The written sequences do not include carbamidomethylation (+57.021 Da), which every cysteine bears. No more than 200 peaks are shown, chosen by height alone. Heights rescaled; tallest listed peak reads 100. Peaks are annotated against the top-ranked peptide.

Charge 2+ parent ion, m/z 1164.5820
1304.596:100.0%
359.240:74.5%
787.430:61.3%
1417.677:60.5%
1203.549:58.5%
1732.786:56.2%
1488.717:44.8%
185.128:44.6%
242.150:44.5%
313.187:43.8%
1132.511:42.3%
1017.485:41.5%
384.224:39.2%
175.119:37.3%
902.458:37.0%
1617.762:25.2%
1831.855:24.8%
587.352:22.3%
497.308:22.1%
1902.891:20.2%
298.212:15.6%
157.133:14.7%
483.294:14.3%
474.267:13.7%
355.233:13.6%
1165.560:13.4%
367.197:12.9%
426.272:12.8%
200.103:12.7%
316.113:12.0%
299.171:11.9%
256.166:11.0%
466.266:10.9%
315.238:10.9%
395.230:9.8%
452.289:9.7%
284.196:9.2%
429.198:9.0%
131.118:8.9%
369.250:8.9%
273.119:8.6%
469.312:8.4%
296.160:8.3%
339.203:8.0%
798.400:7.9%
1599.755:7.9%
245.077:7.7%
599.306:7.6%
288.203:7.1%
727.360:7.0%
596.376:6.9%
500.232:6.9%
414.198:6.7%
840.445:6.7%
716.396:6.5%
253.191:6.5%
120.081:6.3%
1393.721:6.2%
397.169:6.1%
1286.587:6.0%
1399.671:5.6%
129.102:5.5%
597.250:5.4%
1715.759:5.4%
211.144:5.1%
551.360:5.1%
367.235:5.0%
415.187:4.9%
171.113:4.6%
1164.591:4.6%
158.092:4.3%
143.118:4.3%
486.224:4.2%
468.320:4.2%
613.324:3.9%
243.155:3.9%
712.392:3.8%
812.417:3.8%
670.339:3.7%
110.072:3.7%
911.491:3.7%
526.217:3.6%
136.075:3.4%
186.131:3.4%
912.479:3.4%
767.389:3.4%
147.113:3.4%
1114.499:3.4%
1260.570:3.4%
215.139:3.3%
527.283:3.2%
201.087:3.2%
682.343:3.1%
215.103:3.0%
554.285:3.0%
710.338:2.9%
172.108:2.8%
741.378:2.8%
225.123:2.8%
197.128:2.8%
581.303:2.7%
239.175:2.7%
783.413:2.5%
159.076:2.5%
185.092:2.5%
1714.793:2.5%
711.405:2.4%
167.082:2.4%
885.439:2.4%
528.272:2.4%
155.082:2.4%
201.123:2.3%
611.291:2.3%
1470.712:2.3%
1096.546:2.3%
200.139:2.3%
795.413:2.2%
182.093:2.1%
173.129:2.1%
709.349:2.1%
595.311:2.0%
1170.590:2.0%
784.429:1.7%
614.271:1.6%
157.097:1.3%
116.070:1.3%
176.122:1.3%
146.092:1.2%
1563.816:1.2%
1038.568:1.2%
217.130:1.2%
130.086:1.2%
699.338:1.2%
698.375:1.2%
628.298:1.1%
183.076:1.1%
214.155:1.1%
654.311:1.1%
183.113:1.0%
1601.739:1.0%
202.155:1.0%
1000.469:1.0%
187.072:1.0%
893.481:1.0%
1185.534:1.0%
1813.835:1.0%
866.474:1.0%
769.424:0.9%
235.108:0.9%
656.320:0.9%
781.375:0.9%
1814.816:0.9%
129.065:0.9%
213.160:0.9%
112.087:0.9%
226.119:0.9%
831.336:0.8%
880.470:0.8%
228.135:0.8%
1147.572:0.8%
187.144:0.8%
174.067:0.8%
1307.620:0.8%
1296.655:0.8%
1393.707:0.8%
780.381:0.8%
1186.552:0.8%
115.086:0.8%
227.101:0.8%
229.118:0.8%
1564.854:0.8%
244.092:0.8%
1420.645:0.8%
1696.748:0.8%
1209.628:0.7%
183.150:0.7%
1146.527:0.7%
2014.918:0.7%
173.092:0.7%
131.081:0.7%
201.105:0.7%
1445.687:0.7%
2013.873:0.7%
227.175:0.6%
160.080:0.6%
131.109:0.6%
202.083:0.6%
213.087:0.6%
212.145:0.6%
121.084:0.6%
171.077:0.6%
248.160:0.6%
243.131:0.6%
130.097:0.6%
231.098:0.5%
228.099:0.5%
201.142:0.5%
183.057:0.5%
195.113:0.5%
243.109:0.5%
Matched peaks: {"175.119": "y1", "288.203": "y2", "359.240": "y3", "474.267": "y4", "587.352": "y5", "716.396": "y6", "787.430": "y7", "902.458": "y8", "1017.485": "y9", "1132.511": "y10", "1203.549": "y11", "1304.596": "y12", "1417.677": "y13", "709.349": "y13^2", "1488.717": "y14", "1617.762": "y15", "1732.786": "y16", "1831.855": "y17", "1902.891": "y18", "185.128": "b2", "298.212": "b3", "426.272": "b4", "497.308": "b5", "596.376": "b6", "711.405": "b7", "840.445": "b8", "911.491": "b9", "158.092": "y1-NH3", "769.424": "y7-H2O", "885.439": "y8-NH3", "1114.499": "y10-H2O", "1185.534": "y11-H2O", "1286.587": "y12-H2O", "1399.671": "y13-H2O", "1470.712": "y14-H2O", "1599.755": "y15-H2O", "1715.759": "y16-NH3", "1813.835": "y17-H2O", "1814.816": "y17-NH3", "893.481": "b9-H2O", "157.133": "a2", "469.312": "a5", "143.118": "int AV-CO", "155.082": "int TA-H2O", "159.076": "int AD-CO", "171.113": "int AV", "172.108": "int QA-CO", "173.092": "int TA", "183.076": "int EA-H2O", "187.072": "int AD", "187.144": "int LT-CO", "197.128": "int LT-H2O", "200.103": "int QA", "201.087": "int EA", "201.123": "int LD-CO", "214.155": "int LQ-CO", "215.103": "int VD", "215.139": "int LT", "229.118": "int LD", "242.150": "int LQ", "245.077": "int DE", "299.171": "int QAV", "313.187": "int ALQ", "316.113": "int DEA", "384.224": "int ALQA", "414.198": "int QAVD", "429.198": "int DEAL", "112.087": "immonium R-NH3", "160.080": "int AD-CO M+1", "176.122": "y1 M+1", "186.131": "b2 M+1", "201.105": "int QA M+1", "243.155": "int LQ M+1"}
Possible peptides:
* LALQAVDEALTADDDAELDALR: firm, 99%
Chemical formula: C98H162N26O39
Precursor error: +0.1 ppm
Intensity explained: 74%
Bonds covered: 20 of 21
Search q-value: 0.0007

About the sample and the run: Species in the dataset: Spodoptera frugiperda and Trichoplusia ni. Protease for the digest: trypsin. Fragment peaks have been charge-reduced to 1+ wherever their charge could be determined.